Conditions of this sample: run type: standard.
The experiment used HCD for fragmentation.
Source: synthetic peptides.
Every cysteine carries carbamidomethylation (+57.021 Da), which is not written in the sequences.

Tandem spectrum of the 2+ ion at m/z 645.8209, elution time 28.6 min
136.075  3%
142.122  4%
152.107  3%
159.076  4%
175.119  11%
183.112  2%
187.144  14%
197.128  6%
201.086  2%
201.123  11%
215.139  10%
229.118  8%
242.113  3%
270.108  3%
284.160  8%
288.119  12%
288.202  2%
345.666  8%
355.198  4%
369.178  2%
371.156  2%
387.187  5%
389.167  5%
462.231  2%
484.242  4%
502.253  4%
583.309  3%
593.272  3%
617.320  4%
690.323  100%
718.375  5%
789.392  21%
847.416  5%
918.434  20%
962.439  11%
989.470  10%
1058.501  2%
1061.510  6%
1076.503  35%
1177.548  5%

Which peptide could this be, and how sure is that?
LTSAEVPMATDR - 0.99

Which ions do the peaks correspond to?
159.076	int. SA
175.119	y1
187.144	a2
197.128	b2-H2O
201.086	int. AE
201.123	int. EV-CO
215.139	b2
229.118	int. EV
270.108	int. SAE-H2O
284.160	b3-H2O
288.119	int. SAE
345.666	y6(2+)
355.198	b4-H2O
387.187	int. SAEV
389.167	int. TSAE
462.231	y4
484.242	b5-H2O
502.253	b5
583.309	b6-H2O
593.272	y5
690.323	y6
789.392	y7
918.434	y8
989.470	y9
1058.501	y10-H2O
1076.503	y10
1177.548	y11